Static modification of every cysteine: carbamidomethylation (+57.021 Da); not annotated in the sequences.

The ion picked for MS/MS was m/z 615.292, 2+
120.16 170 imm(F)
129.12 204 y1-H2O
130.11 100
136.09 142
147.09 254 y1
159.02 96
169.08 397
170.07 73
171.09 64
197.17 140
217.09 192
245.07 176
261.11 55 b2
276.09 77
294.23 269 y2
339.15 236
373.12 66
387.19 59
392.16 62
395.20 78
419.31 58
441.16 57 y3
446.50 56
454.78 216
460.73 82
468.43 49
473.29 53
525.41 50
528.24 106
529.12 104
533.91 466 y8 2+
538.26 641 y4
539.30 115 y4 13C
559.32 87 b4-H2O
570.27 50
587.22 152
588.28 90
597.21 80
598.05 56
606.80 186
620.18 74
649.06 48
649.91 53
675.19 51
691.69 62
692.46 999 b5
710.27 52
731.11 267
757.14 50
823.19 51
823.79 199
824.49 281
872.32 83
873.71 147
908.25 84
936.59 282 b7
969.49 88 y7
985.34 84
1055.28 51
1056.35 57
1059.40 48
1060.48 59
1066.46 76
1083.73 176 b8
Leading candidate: YPCRDPFFK
Match confidence: confident, 99%
Modified residues: only the fixed ones
Calculated monoisotopic mass: 1228.5699 Da
Matched intensity: 43%
Backbone bonds with an ion: 6 of 8
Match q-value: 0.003
Source protein: Presequence protease, mitochondrial (PITRM1, Q5JRX3)
Protein positions: 117-125
Protein's organism: Homo sapiens
Observed mass: 1228.569 Da

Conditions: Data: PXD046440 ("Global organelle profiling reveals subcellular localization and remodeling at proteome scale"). The study covers Homo sapiens and Human coronavirus OC43. Recorded for this sample: strain: HEK293; material: cells. The proteins underwent trypsin digestion. Instrument: Orbitrap Fusion Lumos, HCD. Low-resolution MS/MS; allow 0.5 m/z on fragment masses.